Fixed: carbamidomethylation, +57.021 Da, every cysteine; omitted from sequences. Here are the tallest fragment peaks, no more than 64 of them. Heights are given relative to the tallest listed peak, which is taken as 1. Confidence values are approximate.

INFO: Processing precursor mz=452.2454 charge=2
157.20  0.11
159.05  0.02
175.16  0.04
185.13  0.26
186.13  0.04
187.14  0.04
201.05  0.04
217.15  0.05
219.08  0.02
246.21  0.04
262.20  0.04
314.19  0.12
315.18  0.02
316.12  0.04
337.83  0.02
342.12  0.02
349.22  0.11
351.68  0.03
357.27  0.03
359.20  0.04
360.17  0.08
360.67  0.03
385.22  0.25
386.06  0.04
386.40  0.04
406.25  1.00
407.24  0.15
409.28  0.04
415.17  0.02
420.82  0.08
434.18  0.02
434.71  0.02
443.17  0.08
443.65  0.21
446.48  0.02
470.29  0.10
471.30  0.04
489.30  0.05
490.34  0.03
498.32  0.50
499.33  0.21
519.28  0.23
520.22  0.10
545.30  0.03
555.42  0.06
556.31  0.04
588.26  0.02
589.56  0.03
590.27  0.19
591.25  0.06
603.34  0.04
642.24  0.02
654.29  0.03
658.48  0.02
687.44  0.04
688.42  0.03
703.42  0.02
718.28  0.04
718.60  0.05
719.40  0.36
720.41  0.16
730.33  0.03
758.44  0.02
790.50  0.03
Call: LAEAIGSSR
How sure: secure, 99%
Other contenders: none found
PTMs: none | Elemental formula: C37H66N12O14 | Precursor error: -6.5 ppm | Intensity explained: 71% | Bonds covered: 8 of 8 | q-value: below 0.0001 | From protein: DJ-1/PfpI domain-containing protein (AB1Y20_013795, A0AB34IGT6) | Precursor neutral mass: 902.476 Da
Fragment ions: 406.25 = y4, 498.32 = b5, 719.40 = y7, 185.13 = b2, 385.22 = b4, 519.28 = y5, 499.33 = b5 isotope, 590.27 = y6, 720.41 = y7 isotope, 407.24 = y4 isotope, 314.19 = b3, 157.20 = a2, 349.22 = y3, 470.29 = a5, 520.22 = y5 isotope, 555.42 = b6, 591.25 = y6 isotope, 175.16 = y1, 386.06 = b4 isotope, 262.20 = y2, 790.50 = y8, 357.27 = a4

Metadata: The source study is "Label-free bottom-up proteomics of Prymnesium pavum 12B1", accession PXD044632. The sample analysed here came from Prymnesium parvum. Recorded for this sample: strain: 12B1; material: lyophilized cell pellet; extract: tryptic peptides (urea/SDS lysate). Enzyme: trypsin. MS2 spectra: CID, acquired on Orbitrap Fusion. Fragment masses are of low resolution, good to about 0.5 m/z.